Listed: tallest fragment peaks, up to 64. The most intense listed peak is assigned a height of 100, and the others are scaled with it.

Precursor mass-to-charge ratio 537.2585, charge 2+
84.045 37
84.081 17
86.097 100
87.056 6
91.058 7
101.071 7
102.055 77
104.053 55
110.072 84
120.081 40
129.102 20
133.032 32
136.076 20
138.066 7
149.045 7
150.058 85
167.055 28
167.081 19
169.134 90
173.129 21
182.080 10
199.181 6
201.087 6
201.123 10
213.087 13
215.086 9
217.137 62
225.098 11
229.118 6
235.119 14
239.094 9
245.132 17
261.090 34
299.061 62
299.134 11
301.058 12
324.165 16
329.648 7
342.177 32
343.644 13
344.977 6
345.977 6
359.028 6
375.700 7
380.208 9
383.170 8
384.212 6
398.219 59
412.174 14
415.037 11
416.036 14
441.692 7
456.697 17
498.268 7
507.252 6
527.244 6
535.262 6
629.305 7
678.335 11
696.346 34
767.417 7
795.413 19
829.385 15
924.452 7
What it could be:
  LFHPSNVEM: 95%
PTMs: none
Formula: C48H72N12O14S
Precursor error: +1.2 ppm
Backbone bonds with an ion: 4 of 8
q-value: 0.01
Protein's organism: Homo sapiens
Order not fixed by the main ion series: L1-H3, P4-N6
Peak annotations:
84.045 37 E-18 immonium
84.081 17 ?
86.097 100 L/I immonium
87.056 6 N immonium
91.058 7 ?
101.071 7 ?
102.055 77 E immonium
104.053 55 M immonium
110.072 84 H immonium
120.081 40 F immonium
129.102 20 ?
133.032 32 ?
136.076 20 ?
138.066 7 ?
149.045 7 ?
150.058 85 y1
167.055 28 ?
167.081 19 ?
169.134 90 ?
173.129 21 ?
182.080 10 ?
199.181 6 ?
201.087 6 ?
201.123 10 ?
213.087 13 ?
215.086 9 ?
217.137 62 ?
225.098 11 ?
229.118 6 ?
235.119 14 ?
239.094 9 ?
245.132 17 ?
261.090 34 y2-18
299.061 62 ?
299.134 11 int(PSN)
301.058 12 ?
324.165 16 ?
329.648 7 ?
342.177 32 ?
343.644 13 ?
344.977 6 ?
345.977 6 ?
359.028 6 ?
375.700 7 ?
380.208 9 b3-18
383.170 8 ?
384.212 6 ?
398.219 59 b3
412.174 14 ?
415.037 11 ?
416.036 14 ?
441.692 7 ?
456.697 17 ?
498.268 7 ?
507.252 6 ?
527.244 6 int(PSNVE)
535.262 6 ?
629.305 7 ?
678.335 11 b6-18
696.346 34 b6
767.417 7 a7
795.413 19 b7
829.385 15 ?
924.452 7 b8

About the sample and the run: Biological source: Homo sapiens. Sample preparation did not include digestion with a protease. Instrument for these spectra: Q Exactive HF.